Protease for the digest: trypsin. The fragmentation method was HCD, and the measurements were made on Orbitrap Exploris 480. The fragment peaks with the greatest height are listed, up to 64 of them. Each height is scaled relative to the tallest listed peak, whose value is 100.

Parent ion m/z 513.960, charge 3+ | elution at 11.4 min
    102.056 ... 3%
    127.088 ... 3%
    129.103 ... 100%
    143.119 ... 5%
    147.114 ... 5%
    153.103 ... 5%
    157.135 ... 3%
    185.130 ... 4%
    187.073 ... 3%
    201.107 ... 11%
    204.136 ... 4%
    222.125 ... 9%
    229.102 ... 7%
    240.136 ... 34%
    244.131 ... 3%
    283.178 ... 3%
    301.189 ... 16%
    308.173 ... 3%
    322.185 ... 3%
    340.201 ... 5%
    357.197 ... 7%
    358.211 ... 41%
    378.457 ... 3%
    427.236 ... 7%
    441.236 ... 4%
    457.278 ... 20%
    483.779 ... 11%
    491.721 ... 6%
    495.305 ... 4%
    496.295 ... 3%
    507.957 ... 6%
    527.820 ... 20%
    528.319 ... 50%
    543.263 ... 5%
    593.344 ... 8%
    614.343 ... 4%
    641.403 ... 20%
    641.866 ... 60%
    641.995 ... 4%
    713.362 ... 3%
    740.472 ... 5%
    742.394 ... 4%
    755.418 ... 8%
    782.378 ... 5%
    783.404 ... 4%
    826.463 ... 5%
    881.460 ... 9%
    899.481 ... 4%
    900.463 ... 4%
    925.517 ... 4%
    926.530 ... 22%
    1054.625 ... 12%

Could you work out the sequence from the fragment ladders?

The 3+ precursor ion, m/z 513.960, has neutral mass 1538.858 Da.

Start at 19.018 (water plus a proton) and follow the y series from the C-terminus:
y1 147.114: +128.096 = K
y2 204.136: +57.022 = G
y3 301.189: +97.053 = P
y4 358.211: +57.022 = G
y5 457.278: +99.067 = V
y6 528.319: +71.041 = A
y7 641.403: +113.084 = L/I
y8 740.472: +99.069 = V
y10 926.530: +186.058 = maybe A + D, or E + G; order not shown
y11 1054.625: +128.095 = K
MH+ exceeds the last y ion by 485.24, corresponding to a gap, left open

b-ion series, N-terminus onward, starting at 1.007 (a proton):
b(n) 614.343: +613.336 = a gap, left open
b(n) 899.481: +285.138 = maybe E + R, or V + W; order not shown

Combined: <gap 485.24>K<gap 186.058>VLAVGPGK. These steps give only the mass of each gap. L = Leu or Ile.

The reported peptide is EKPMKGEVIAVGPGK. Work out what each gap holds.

485.24 = EKPM (calculated 485.231)
186.058 = GE (calculated 186.064)
The whole peptide comes to 1538.849 Da, against 1538.858 measured.

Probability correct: 0.99
Matched peaks: 147.114 -> y1, 204.136 -> y2, 301.189 -> y3, 358.211 -> y4, 457.278 -> y5, 528.319 -> y6, 641.403 -> y7, 740.472 -> y8, 926.530 -> y10, 1054.625 -> y11, 527.820 -> y11++, 593.344 -> y12++, 641.866 -> y13++, 614.343 -> b5, 899.481 -> b8, 129.103 -> y1-H2O, 283.178 -> y3-H2O, 340.201 -> y4-H2O, 240.136 -> b2-H2O, 881.460 -> b8-H2O, 441.236 -> b8-H2O++, 102.056 -> a1, 507.957 -> prec-H2O+++, 157.135 -> internal-IA-CO, 185.130 -> internal-IA, 187.073 -> internal-GE, 201.107 -> internal-PM-CO, 229.102 -> internal-PM, 357.197 -> internal-KPM, 543.263 -> internal-PMKGE